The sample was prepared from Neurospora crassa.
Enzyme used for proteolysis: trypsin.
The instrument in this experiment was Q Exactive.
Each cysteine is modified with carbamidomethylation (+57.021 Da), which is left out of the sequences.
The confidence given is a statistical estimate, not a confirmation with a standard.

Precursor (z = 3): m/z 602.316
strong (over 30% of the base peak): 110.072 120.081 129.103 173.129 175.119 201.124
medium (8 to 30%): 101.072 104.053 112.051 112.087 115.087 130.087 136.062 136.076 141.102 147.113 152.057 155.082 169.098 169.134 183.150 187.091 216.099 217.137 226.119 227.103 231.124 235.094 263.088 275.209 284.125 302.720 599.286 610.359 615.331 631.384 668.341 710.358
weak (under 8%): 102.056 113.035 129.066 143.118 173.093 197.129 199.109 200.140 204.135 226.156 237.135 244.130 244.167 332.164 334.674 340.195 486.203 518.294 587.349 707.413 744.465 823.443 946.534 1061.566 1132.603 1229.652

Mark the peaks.
ion	m/z
y1 +K	147.11
y2 +K	275.21
y4 +QD	518.29
y5 +I	631.38
y6 +L	744.47
y8 +MA	946.53
y9 +D	1061.57
y10 +A	1132.60
y11 +P	1229.65
y11^2+	615.33
b2 +SL	201.12
b3 +M	332.16
y1-18	129.10
y1-17	130.09
a2	173.13
int. PAD	284.13
int. PADMA	486.20
int. PADMAL	599.29
imm(Q)	101.07
imm(M)	104.05

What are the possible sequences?
SLMMLPADMALIQDKK [99%]

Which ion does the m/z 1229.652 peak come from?
It is y11 at m/z 1229.652: the last 11 residues (PADMALIQDKK), charge 1+.

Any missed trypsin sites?
1, namely after K15.

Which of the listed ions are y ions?
y1, y2, y4, y5, y6, y8, y9, y10 and y11.

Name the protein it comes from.
Cytochrome c peroxidase, mitochondrial (ccp-1, Q7SDV9), residues 296 to 311.